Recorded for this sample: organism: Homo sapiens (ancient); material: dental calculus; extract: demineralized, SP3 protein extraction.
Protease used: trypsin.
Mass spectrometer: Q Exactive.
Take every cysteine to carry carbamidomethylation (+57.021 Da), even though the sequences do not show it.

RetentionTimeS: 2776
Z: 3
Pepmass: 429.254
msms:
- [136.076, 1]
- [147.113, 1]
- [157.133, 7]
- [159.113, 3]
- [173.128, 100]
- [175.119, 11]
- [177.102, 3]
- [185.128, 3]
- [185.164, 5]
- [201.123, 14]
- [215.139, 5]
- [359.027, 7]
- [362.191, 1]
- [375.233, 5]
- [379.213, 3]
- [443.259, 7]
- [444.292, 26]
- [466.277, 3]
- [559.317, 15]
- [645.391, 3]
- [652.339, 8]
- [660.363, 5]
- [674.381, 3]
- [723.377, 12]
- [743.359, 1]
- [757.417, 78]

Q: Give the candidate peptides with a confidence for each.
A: TVSLKPTDGLVR, very high

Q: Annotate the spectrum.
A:
mz,ion
175.119,y1
444.292,y4
559.317,y5
660.363,y6
757.417,y7
379.213,y7++
443.259,y8++
201.123,b2
173.128,a2

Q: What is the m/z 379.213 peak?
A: Ion: y7++. m/z: 379.213. Corresponds to the last 7 residues (PTDGLVR), charge 2+.